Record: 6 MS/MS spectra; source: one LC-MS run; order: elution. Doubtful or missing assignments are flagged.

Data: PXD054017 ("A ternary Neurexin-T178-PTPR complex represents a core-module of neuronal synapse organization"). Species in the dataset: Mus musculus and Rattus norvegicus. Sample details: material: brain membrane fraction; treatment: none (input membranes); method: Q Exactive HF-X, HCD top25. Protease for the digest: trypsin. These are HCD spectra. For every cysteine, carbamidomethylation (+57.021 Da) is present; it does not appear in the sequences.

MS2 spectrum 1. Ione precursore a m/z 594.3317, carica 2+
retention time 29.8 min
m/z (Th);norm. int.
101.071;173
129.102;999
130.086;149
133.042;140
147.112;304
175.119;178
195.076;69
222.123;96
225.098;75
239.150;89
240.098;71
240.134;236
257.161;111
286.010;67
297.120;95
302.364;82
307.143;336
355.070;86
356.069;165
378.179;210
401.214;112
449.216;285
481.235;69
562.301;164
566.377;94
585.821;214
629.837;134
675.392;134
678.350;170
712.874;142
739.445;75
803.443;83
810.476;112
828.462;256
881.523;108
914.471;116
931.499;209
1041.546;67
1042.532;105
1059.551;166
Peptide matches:
#1 KQQQLLAACK	high, 99%
Peak annotations: {"Q immonium": 101.071, "y1-H2O": 129.102, "y1-NH3": 130.086, "C(cam) immonium": 133.042, "y1": 147.112, "b2-H2O": 239.150, "b2-NH3": 240.134, "b2": 257.161, "y2": 307.143, "y3": 378.179, "y4": 449.216, "y5": 562.301, "prec-NH3^2": 585.821, "y6": 675.392, "b6": 739.445, "y7": 803.443, "b7": 810.476, "b8": 881.523, "y8-NH3": 914.471, "y8": 931.499, "b9": 1041.546, "y9-NH3": 1042.532, "y9": 1059.551}

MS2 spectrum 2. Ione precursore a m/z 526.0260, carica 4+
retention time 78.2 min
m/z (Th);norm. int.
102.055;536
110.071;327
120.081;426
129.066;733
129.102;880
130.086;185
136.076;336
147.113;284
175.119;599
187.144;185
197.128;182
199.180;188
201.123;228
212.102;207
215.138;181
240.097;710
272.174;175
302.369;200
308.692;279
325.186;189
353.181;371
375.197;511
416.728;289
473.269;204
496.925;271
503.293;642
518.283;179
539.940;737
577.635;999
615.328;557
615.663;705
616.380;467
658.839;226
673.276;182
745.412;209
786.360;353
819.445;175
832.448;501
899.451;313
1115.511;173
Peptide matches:
#1 EQLLEREEEISELKAER	high, 99%
Peak annotations: {"a1": 102.055, "y1": 175.119, "internal-IS": 201.123, "b2-H2O": 240.097, "y5^2": 308.692, "b3-H2O": 353.181, "y3": 375.197, "y7^2": 416.728, "y8^2": 473.269, "y12^3": 496.925, "y4": 503.293, "y13^3": 539.940, "y14^3": 577.635, "y15^3": 615.328, "y15^3 isotope": 615.663, "y5": 616.380, "y6": 745.412, "y7": 832.448, "b15^2": 899.451}

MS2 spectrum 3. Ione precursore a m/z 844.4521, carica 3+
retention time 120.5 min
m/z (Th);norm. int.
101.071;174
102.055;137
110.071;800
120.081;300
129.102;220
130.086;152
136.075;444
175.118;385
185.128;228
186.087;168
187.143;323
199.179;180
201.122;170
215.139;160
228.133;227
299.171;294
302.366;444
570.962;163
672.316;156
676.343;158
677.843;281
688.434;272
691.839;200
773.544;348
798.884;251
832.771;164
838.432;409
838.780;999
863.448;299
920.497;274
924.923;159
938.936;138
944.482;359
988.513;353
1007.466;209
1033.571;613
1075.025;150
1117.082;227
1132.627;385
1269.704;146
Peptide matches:
#1 QGIASVHLAAQEGHVDMVSLLLSR	fairly high, 90%
Peak annotations: {"a1": 101.071, "E immonium": 102.055, "H immonium": 110.071, "y1": 175.118, "internal-IA": 185.128, "b2": 186.087, "internal-SL": 201.122, "b3": 299.171, "b7-NH3": 676.343, "y6": 688.434, "b14-NH3^2": 691.839, "b16-NH3^2": 798.884, "prec-H2O^3": 838.432, "prec-NH3^3": 838.780, "y16^2": 863.448, "y18^2": 988.513, "y9": 1033.571, "y21^2": 1117.082, "y10": 1132.627, "y11": 1269.704}

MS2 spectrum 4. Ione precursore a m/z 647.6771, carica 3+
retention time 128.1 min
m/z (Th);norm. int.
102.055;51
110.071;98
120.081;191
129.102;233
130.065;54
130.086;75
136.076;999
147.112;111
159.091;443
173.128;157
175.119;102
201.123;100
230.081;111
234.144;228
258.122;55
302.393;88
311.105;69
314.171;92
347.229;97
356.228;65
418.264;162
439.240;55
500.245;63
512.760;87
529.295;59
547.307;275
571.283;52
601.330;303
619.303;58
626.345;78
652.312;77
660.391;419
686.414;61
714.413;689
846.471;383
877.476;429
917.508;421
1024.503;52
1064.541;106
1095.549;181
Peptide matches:
#1 KGAVSSALYM(+15.99)AWLEALSK	high, 99%
Peak annotations: {"E immonium": 102.055, "b3-H2O^2": 120.081, "y1-H2O": 129.102, "y1-NH3": 130.086, "Y immonium": 136.076, "y1": 147.112, "W immonium": 159.091, "y4-NH3^2": 201.123, "y2": 234.144, "internal-AW": 258.122, "internal-YM(+15.99)": 311.105, "internal-LEA": 314.171, "y3": 347.229, "b4": 356.228, "y4": 418.264, "b9^2": 439.240, "internal-AWLE": 500.245, "b10^2": 512.760, "y5-H2O": 529.295, "y5": 547.307, "b7": 601.330, "prec-CH4SO^3": 626.345, "y6": 660.391, "a8": 686.414, "b8": 714.413, "y7": 846.471, "b9": 877.476, "y8": 917.508, "b10": 1024.503, "y9": 1064.541, "b11": 1095.549}

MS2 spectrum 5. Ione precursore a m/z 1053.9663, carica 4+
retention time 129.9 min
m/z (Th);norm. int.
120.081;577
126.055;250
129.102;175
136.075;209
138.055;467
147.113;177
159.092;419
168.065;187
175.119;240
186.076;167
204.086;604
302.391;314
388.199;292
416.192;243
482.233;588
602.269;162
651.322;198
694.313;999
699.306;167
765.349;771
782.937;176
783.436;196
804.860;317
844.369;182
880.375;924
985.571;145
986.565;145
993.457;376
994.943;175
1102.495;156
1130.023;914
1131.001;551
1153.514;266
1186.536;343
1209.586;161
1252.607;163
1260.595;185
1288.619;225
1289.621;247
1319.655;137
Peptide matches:
#1 ATGWWSSDDNLDSDSGFLGGRPPGEPGGPFCLDAPDGSYR	fairly high, 90%
Peak annotations: {"F immonium": 120.081, "Y immonium": 136.075, "W immonium": 159.092, "y1": 175.119, "a4": 388.199, "b4": 416.192, "y4": 482.233, "b5": 602.269, "y6": 694.313, "y12^2": 699.306, "y7": 765.349, "y15^2": 804.860, "y8": 880.375, "y9": 993.457, "y19^2": 994.943, "y22^2": 1130.023, "y23^2": 1186.536, "y25^2": 1288.619}

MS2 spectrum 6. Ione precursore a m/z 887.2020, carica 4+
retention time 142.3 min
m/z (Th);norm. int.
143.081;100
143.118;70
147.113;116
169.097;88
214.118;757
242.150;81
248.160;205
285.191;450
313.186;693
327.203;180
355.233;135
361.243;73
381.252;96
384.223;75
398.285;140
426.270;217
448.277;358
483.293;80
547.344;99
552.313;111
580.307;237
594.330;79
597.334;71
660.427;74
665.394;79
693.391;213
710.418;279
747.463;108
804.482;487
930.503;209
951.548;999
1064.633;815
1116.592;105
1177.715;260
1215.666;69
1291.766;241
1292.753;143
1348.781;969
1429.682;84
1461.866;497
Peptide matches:
#1 TGSESSRPNTALLDPSSPEFSAVVSVGDWLQAIK	low, 60%
Peak annotations: {"y1": 147.113, "y13^2": 693.391, "y8": 930.503, "y10": 1116.592, "y11": 1215.666, "b14": 1429.682}
Looks chimeric with: AAAVLGNLIFGSLVSITK (2+, m/z 887.53): b2 143.081, b3 214.118, y2 248.160, b4 313.186, y3 361.243, b5 426.270, y4 448.277, b6 483.293, y5 547.344, b7 597.334, y6 660.427, b8 710.418, y7 747.463, y8 804.482, y9 951.548, y10 1064.633, y11 1177.715, y12 1291.766, y13 1348.781, y14 1461.866